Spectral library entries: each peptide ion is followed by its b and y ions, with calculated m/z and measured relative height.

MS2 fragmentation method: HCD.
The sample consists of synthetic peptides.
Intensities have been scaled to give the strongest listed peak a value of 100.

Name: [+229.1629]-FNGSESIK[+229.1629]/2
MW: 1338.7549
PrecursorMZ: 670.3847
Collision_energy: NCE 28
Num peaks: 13
376.2757 100 y1
377.2386 67 b1
489.3598 14 y2
491.2816 32 b2
548.3030 17 b3
576.3918 61 y3
635.3350 27 b4
705.4344 11 y4
764.3776 43 b5
792.4664 10 y5
849.4879 23 y6
851.4097 19 b6
963.5308 37 y7

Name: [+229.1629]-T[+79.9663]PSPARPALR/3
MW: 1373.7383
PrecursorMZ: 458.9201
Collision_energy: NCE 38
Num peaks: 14
175.1190 65 y1
228.6501 12 y4^2
288.2030 3 y2
306.7007 2 y5^2
342.2192 3 y6^2
359.2401 5 y3
390.7456 35 y7^2
411.1842 25 b1
434.2616 13 y8^2
456.2929 61 y4
460.2336 2 b6^2
482.7880 100 y9^2
600.8206 1 b9^2
780.4839 1 y7

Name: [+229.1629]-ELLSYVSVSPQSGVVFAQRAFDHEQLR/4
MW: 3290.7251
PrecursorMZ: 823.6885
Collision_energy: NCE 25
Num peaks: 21
585.3809 5 b3
672.4130 12 b4
682.3631 9 y5
695.6923 42 y18^3
724.7030 23 y19^3
759.3840 2 y12^2
786.7365 2 y21^3
808.9182 5 y13^2
835.4763 26 b5
858.4525 2 y14^2
886.9632 9 y15^2
930.4792 14 y16^2
934.5447 16 b6
994.5085 7 y17^2
1021.5767 12 b7
1043.0349 100 y18^2
1086.5509 53 y19^2
1120.6451 7 b8
1136.0851 9 y20^2
1179.6011 23 y21^2
1207.6771 16 b9

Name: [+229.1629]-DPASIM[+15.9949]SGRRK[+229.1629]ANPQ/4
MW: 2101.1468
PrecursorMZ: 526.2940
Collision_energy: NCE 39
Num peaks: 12
147.0764 11 y1
244.1292 47 y2
345.1971 100 b1
385.9018 21 y8^3
414.9125 16 y9^3
442.2499 32 b2
513.2870 42 b3
586.6596 21 y14^3
600.3190 68 b4
621.8651 11 y9^2
695.3828 5 y10^2
713.4031 11 b5

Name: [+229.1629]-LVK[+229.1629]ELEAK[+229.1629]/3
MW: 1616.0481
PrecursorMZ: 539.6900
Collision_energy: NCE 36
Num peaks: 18
343.2543 59 b1
376.2757 37 y1
400.2939 26 b3^2
442.3227 31 b2
447.3128 74 y2
464.8152 100 b4^2
521.3572 49 b5^2
576.3555 55 y3
585.8785 79 b6^2
588.3737 58 y6^2
621.3971 25 b7^2
637.9078 95 y7^2
689.4395 57 y4
799.5806 3 b3
818.4821 31 y5
1170.7499 9 b6
1175.7400 3 y6
1241.7870 4 b7

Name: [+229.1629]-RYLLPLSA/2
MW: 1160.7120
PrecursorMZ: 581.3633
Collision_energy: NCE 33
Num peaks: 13
177.0870 45 y2
290.1711 3 y3
386.2713 5 b1
387.2238 38 y4
388.2550 39 b4^2
436.7814 97 b5^2
493.3234 100 b6^2
500.3079 4 y5
536.8395 63 b7^2
549.3347 3 b2
662.4187 8 b3
775.5027 33 b4
985.6396 12 b6

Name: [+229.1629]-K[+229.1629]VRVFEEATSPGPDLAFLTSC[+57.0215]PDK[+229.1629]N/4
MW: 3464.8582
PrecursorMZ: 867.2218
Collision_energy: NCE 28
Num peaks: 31
351.7028 14 y4^2
431.7181 8 y5^2
475.2342 2 y6^2
490.3187 7 y2
525.7580 2 y7^2
582.3000 3 y8^2
605.3456 3 y3
655.8342 2 y9^2
658.0350 22 b14^3
673.9135 2 b7^2
695.7297 46 b15^3
702.3984 77 y4
709.4320 3 b8^2
719.4087 100 b16^3
759.9559 10 b9^2
768.4315 32 b17^3
803.4719 37 b10^2
806.1262 14 b18^3
839.8088 17 b19^3
862.4290 30 y5
880.5090 10 b12^2
949.4611 26 y6
986.5488 21 b14^2
1043.0908 12 b15^2
1050.5087 25 y7
1078.6094 42 b16^2
1152.1437 28 b17^2
1163.5928 7 y8
1208.6857 10 b18^2
1259.2095 3 b19^2
1310.6613 4 y9

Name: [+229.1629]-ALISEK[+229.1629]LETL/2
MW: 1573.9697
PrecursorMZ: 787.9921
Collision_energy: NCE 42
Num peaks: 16
132.1019 1 y1
233.1496 3 y2
301.2073 100 b1
414.2914 80 b2
527.3754 29 b3
550.8576 17 b6^2
607.3997 7 b7^2
614.4075 13 b4
671.9210 12 b8^2
722.4448 2 b9^2
743.4501 14 b5
832.5341 7 y5
961.5767 3 y6
1048.6088 10 y7
1161.6929 4 y8
1274.7769 3 y9

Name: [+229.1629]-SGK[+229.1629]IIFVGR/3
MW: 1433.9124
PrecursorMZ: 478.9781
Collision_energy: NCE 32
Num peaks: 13
175.1190 37 y1
232.1404 4 y2
317.2022 5 b1
331.2088 4 y3
366.2444 14 b3^2
422.7865 37 b4^2
531.3553 4 y7^2
552.8627 100 b6^2
559.8660 21 y8^2
591.3613 11 y5
602.3969 45 b7^2
630.9077 63 b8^2
704.4454 9 y6

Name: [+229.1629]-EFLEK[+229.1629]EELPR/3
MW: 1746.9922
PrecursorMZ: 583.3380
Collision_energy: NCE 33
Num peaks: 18
175.1190 14 y1
272.1717 11 y2
359.2128 12 b1
385.2558 25 y3
500.8031 18 y6^2
506.2812 8 b2
514.2984 16 y4
553.3365 12 b5^2
565.3243 6 y7^2
617.8578 34 b6^2
619.3653 5 b3
621.8664 8 y8^2
643.3409 3 y5
682.3791 100 b7^2
695.4006 25 y9^2
738.9211 58 b8^2
748.4079 9 b4
787.4475 16 b9^2

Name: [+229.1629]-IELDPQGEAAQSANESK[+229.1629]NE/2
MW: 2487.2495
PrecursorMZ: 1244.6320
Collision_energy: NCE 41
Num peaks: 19
343.2543 33 b1
472.2969 65 b2
585.3809 17 b3
619.3613 9 y3
700.4079 100 b4
706.3933 17 y4
797.4606 1 b5
835.4359 6 y5
925.5192 2 b6
949.4788 6 y6
982.5406 2 b7
1020.5159 4 y7
1107.5480 6 y8
1111.5833 4 b8
1182.6204 3 b9
1235.6066 2 y9
1253.6575 1 b10
1306.6437 2 y10
1377.6808 2 y11

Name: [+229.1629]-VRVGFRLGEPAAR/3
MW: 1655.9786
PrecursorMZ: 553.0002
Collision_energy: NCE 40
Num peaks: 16
175.1190 100 y1
207.6266 3 y4^2
246.1561 6 y2
317.1932 4 y3
329.2386 10 b1
414.2459 73 y4
472.8032 14 b6^2
537.2961 7 y10^2
557.8560 4 b8^2
586.8304 4 y11^2
622.3773 21 b9^2
664.8809 3 y12^2
670.9036 5 b10^2
706.4222 12 b11^2
713.3940 29 y7
741.9407 34 b12^2

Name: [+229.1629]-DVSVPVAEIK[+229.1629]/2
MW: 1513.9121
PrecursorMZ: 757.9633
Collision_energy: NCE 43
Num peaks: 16
345.1971 61 b1
376.2757 38 y1
444.2656 31 b2
489.3598 24 y2
531.2976 100 b3
618.4024 13 y3
630.3660 36 b4
689.4395 24 y4
727.4188 5 b5
788.5079 5 y5
826.4872 7 b6
885.5607 49 y6
897.5243 4 b7
984.6291 2 y7
1026.5669 7 b8
1071.6611 3 y8

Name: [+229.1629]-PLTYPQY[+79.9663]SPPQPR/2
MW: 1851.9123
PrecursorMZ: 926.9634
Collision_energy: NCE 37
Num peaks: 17
175.1190 26 y1
272.1717 70 y2
327.2230 6 b1
400.2303 5 y3
440.3070 79 b2
541.3547 100 b3
575.2581 3 y9^2
594.3358 73 y5
681.3679 13 y6
704.4180 79 b4
924.3975 6 y7
929.5294 11 b6
1149.5089 61 y9
1172.5591 4 b7
1259.5911 7 b8
1312.5721 12 y10
1413.6199 12 y11